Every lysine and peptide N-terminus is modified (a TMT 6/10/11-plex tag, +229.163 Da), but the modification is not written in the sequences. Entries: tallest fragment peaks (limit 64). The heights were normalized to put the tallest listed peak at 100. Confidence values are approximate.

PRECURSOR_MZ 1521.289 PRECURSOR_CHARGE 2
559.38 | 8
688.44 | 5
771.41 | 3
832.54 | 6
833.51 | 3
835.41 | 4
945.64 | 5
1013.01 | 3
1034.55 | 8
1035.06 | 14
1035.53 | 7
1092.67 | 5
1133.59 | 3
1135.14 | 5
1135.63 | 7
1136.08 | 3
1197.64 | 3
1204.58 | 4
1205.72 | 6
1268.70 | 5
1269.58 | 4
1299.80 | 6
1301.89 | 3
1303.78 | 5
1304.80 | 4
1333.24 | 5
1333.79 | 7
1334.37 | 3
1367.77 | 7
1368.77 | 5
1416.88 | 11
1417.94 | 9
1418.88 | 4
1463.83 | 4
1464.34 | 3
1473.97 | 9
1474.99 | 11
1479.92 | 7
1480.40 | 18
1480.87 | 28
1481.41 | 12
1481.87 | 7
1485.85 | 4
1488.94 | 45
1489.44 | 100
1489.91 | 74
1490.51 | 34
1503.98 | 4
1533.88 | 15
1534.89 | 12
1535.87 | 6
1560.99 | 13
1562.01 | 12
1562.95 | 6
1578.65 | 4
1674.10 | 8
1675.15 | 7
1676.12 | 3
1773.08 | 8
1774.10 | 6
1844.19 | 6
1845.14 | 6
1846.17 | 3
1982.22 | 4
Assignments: 832.54: y5 | 945.64: y6 +I | 1092.67: y7 +F | 1205.72: y8 +L | 1416.88: y10 +PN | 1473.97: y11 +G | 1560.99: y12 +S | 1674.10: y13 +L | 1773.08: y14 +V | 1844.19: y15 +A | 559.38: b3 +VDD | 688.44: b4 +E | 835.41: b5 +M(ox) | 1197.64: b8 +PQH | 1268.70: b9 +A | 1367.77: b10 +V | 1480.87: b11 +L | 1301.89: y9-H2O | 1463.83: b11-NH3 | 833.51: y5 iso1 | 1269.58: b9 iso1 | 1368.77: b10 iso1 | 1417.94: y10 iso1 | 1562.01: y12 iso1 | 1675.15: y13 iso1 | 1774.10: y14 iso1 | 1845.14: y15 iso1
Top hit: VDDEM(ox)PQHAVLSGPNLFINNLN(deam)K selected as M+1
Match confidence: 0.55
Lower-ranked matches: VDDEM(ox)PQHAVLSGPNLFIN(deam)NLNK selected as M+1 (0.25); VDDEM(ox)PQHAVLSGPN(deam)LFINNLN(deam)K (0.05); something else (0.15)

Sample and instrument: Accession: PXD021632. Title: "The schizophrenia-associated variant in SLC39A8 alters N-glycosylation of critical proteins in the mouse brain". This one is from Mus musculus. Sample details: material: cerebral cortex; time: adult; extract: N-glycopeptides (HILIC and multi-lectin enrichment, PNGase F deglycosylated); fraction: 9. Digestion was done with trypsin. Instrument used: Orbitrap Fusion Lumos. Fragmentation used: CID. The fragment scans are low resolution (about ±0.5 m/z).